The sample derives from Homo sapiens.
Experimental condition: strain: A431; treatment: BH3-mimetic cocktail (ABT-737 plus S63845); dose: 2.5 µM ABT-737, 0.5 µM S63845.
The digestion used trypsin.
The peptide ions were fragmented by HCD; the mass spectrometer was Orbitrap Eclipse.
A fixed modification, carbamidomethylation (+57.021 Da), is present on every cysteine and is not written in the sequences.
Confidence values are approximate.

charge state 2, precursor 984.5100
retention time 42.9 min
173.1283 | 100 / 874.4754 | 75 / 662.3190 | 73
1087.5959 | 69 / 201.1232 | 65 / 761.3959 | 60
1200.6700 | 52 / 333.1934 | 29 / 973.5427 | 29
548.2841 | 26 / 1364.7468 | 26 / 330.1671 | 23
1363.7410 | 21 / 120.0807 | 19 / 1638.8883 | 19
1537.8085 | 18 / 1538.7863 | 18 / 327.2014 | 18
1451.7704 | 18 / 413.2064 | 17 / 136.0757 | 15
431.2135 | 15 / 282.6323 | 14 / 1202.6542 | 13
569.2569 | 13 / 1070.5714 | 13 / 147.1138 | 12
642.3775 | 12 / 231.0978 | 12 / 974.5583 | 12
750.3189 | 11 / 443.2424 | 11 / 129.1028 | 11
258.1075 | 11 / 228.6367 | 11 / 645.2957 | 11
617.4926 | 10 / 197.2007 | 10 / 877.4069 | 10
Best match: SLETSSYLNVLVNSQWK
Estimated confidence: confident
Modifications: none; Precursor error: +2.8 ppm; Intensity explained: 81%; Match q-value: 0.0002; Protein match: Actin filament-associated protein 1-like 2 (AFAP1L2, Q8N4X5); Residues: 353-369; Organism: Homo sapiens; Residues the ladder does not order: S1-L2, S14-Q15
Ions assigned: y_1 at 147.11, y_2 at 333.19, y_4 at 548.28, y_5 at 662.32, y_6 at 761.40, y_7 at 874.48, y_8 at 973.54, y_9 at 1087.60, y_10 at 1200.67, y_11 at 1363.74, y_13 at 1537.81, b_2 at 201.12, b_3 at 330.17, b_4 at 431.21, y_1-H2O at 129.10, y_3-H2O at 443.24, y_5-NH3 at 645.30, y_9-NH3 at 1070.57, b_4-H2O at 413.21, b_7-H2O at 750.32, a_2 at 173.13, int. ET at 231.10, int. LNV at 327.20, Y immonium at 136.08, y_11 13C at 1364.75